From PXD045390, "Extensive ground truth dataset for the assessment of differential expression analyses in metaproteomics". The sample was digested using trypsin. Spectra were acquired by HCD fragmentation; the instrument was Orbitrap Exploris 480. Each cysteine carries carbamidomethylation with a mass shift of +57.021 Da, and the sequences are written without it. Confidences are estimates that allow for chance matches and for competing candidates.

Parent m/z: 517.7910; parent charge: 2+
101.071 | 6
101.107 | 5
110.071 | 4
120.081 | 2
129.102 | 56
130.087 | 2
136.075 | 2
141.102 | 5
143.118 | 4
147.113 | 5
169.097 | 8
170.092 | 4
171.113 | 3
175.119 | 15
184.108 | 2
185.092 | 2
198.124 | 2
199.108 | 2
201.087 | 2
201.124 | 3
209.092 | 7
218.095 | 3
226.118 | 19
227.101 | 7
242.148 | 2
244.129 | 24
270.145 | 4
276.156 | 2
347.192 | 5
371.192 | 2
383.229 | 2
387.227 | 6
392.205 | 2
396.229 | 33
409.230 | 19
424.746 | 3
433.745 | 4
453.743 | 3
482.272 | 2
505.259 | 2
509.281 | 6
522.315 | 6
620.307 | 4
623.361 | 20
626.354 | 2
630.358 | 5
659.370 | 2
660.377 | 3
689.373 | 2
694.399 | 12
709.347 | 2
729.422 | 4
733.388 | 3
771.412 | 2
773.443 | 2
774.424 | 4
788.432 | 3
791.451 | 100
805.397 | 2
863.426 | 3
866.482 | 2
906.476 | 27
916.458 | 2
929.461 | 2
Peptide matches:
#1 KDPATLPHR, 99%
PTMs: none | Intensity explained: 66% | Backbone bonds with an ion: 7 of 8 | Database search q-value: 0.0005 | Order not fixed by the main ion series: P7-H8
Interpreted peaks:
101.071 | 6 (unassigned)
101.107 | 5 (a_1)
110.071 | 4 (immonium H)
120.081 | 2 (unassigned)
129.102 | 56 (unassigned)
130.087 | 2 (unassigned)
136.075 | 2 (unassigned)
141.102 | 5 (int(PA-CO))
143.118 | 4 (unassigned)
147.113 | 5 (unassigned)
169.097 | 8 (int(PA))
170.092 | 4 (unassigned)
171.113 | 3 (unassigned)
175.119 | 15 (y_1)
184.108 | 2 (unassigned)
185.092 | 2 (unassigned)
198.124 | 2 (unassigned)
199.108 | 2 (unassigned)
201.087 | 2 (unassigned)
201.124 | 3 (unassigned)
209.092 | 7 (unassigned)
218.095 | 3 (unassigned)
226.118 | 19 (b_2-H2O)
227.101 | 7 (b_2-NH3)
242.148 | 2 (unassigned)
244.129 | 24 (b_2)
270.145 | 4 (int(PAT))
276.156 | 2 (unassigned)
347.192 | 5 (unassigned)
371.192 | 2 (unassigned)
383.229 | 2 (int(PATL))
387.227 | 6 (y_7-H2O(2+))
392.205 | 2 (y_3-NH3)
396.229 | 33 (y_7(2+))
409.230 | 19 (y_3)
424.746 | 3 (unassigned)
433.745 | 4 (unassigned)
453.743 | 3 (y_8(2+))
482.272 | 2 (unassigned)
505.259 | 2 (unassigned)
509.281 | 6 (p-NH3(2+))
522.315 | 6 (y_4)
620.307 | 4 (unassigned)
623.361 | 20 (y_5)
626.354 | 2 (b_6)
630.358 | 5 (unassigned)
659.370 | 2 (unassigned)
660.377 | 3 (unassigned)
689.373 | 2 (unassigned)
694.399 | 12 (y_6)
709.347 | 2 (unassigned)
729.422 | 4 (unassigned)
733.388 | 3 (unassigned)
771.412 | 2 (unassigned)
773.443 | 2 (y_7-H2O)
774.424 | 4 (y_7-NH3)
788.432 | 3 (unassigned)
791.451 | 100 (y_7)
805.397 | 2 (unassigned)
863.426 | 3 (unassigned)
866.482 | 2 (unassigned)
906.476 | 27 (y_8)
916.458 | 2 (unassigned)
929.461 | 2 (unassigned)